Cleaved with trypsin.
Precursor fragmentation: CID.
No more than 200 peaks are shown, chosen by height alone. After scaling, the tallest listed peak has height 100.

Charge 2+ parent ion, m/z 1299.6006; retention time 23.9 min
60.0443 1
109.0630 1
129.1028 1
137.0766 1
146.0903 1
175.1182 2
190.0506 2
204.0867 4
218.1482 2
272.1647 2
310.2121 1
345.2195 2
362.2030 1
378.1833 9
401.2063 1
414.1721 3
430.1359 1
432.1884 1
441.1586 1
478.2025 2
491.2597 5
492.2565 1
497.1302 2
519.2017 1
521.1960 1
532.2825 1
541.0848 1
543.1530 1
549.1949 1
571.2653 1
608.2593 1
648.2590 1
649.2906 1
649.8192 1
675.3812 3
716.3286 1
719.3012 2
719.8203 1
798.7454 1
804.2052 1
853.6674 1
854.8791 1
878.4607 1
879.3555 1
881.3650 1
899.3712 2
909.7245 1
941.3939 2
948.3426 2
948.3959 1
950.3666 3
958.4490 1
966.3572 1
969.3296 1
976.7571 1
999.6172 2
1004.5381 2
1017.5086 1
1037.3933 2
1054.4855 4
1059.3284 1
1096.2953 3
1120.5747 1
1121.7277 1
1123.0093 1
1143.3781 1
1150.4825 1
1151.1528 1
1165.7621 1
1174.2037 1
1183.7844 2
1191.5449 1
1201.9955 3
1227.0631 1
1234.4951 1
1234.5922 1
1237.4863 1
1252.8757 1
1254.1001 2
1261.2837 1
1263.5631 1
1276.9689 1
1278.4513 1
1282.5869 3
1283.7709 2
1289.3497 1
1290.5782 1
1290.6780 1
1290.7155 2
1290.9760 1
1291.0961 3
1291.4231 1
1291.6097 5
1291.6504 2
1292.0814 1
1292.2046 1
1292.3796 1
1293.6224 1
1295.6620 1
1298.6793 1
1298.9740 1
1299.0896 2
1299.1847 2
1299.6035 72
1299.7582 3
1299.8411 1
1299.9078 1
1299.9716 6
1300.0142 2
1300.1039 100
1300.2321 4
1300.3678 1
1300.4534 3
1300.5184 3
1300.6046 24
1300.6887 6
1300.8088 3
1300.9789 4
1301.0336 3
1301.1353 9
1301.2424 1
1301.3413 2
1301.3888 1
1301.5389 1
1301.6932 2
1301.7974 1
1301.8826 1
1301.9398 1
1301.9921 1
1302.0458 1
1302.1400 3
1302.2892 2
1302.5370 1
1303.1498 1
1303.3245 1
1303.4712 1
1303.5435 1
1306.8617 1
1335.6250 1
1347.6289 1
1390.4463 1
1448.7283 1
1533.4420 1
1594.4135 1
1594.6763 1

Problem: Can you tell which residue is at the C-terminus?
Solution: Lysine, written K.

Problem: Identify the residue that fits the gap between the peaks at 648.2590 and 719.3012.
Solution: The spacing comes out at 71.0422. That corresponds to alanine (A), residue mass 71.0371.

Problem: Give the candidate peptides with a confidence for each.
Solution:
- NHC(+57.02)HVAC(+57.02)SALLTDDLTDAIIC(+57.02)AK (99%)

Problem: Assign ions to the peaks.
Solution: 60.0443 (imm. S), 129.1028 (y_1-H2O), 218.1482 (y_2), 378.1833 (y_3), 432.1884 (int(C(+57.02)SAL)), 491.2597 (y_4), 549.1949 (b_4), 648.2590 (b_5), 675.3812 (y_6), 719.3012 (b_6), 948.3426 (b_8-H2O), 966.3572 (b_8), 1004.5381 (y_9), 1037.3933 (b_9), 1054.4855 (b_19++), 1150.4825 (b_10), 1234.5922 (y_11), 1263.5631 (b_11), 1290.5782 (prec-H2O++), 1291.0961 (prec-NH3++), 1299.6035 (prec++), 1335.6250 (y_12), 1448.7283 (y_13), 1594.6763 (b_14)

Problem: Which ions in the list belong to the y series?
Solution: y2, y3, y4, y6, y9, y11, y12 and y13.

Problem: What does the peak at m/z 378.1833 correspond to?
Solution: The ion y_3 gives the peak at m/z 378.1833; it corresponds to the last 3 residues (CAK), charge 1+.

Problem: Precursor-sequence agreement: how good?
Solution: Since the calculated m/z is 1299.6091, the error works out to -6.5 ppm.